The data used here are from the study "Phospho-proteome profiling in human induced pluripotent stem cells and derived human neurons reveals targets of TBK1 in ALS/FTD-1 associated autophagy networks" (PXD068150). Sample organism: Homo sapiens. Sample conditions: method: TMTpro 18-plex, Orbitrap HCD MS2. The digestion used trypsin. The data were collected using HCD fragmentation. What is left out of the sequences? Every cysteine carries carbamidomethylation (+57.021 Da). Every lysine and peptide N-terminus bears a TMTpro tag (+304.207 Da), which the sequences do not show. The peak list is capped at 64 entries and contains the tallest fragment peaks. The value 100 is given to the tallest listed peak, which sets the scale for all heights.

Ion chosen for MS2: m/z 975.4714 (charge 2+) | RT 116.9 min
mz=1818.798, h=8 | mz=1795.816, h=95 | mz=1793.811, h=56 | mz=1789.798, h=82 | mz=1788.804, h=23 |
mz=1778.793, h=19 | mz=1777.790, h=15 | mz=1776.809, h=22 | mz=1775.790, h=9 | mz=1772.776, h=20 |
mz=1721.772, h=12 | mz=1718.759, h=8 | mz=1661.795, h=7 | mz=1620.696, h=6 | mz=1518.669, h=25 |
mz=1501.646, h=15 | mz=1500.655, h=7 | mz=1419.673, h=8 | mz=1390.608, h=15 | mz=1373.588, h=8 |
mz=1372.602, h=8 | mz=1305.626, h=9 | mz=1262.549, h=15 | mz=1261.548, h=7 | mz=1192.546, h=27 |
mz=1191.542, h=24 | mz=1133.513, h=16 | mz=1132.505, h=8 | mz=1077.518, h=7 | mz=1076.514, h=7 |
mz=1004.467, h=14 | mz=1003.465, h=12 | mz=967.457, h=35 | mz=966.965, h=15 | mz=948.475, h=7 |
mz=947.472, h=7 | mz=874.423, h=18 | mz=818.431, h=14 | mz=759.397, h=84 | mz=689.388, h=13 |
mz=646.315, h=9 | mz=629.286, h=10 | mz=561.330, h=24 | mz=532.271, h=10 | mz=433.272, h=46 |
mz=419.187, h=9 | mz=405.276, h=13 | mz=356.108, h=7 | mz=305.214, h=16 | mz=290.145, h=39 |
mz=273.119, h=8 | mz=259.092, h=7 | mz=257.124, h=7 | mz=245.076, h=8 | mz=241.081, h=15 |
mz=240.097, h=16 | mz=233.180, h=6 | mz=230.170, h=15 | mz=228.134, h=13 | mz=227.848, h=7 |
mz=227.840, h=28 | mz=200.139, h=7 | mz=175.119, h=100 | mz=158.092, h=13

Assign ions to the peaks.
175.119 -> y_1 +R, 290.145 -> y_2 +D, 419.187 -> y_3 +E, 532.271 -> y_4 +L, 646.315 -> y_5 +N, 759.397 -> y_6 +L, 874.423 -> y_7 +D, 1003.465 -> y_8 +E, 1132.505 -> y_9 +E, 1261.548 -> y_10 +E, 433.272 -> b_1 +Q, 561.330 -> b_2 +Q, 689.388 -> b_3 +Q, 818.431 -> b_4 +E, 947.472 -> b_5 +E, 1076.514 -> b_6 +E, 1191.542 -> b_7 +D, 158.092 -> y_1-NH3, 273.119 -> y_2-NH3, 629.286 -> y_5-NH3, 405.276 -> a_1, 200.139 -> internal LN-CO, 228.134 -> internal LN, 241.081 -> internal EE-H2O, 245.076 -> internal ED, 257.124 -> internal QQ, 259.092 -> internal EE, 305.214 -> whole tag, 948.475 -> b_5 13C, 1004.467 -> y_8 13C, 1077.518 -> b_6 13C, 1192.546 -> b_7 13C

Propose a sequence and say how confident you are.
QQQEEEDLNLEDR
Reliability: confident
Competing matches: none found

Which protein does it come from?
G patch domain-containing protein 4 (GPATCH4, Q5T3I0), residues 340 to 352.

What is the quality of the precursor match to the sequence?
That is an error of -0.8 ppm, since the calculated m/z is 975.4722.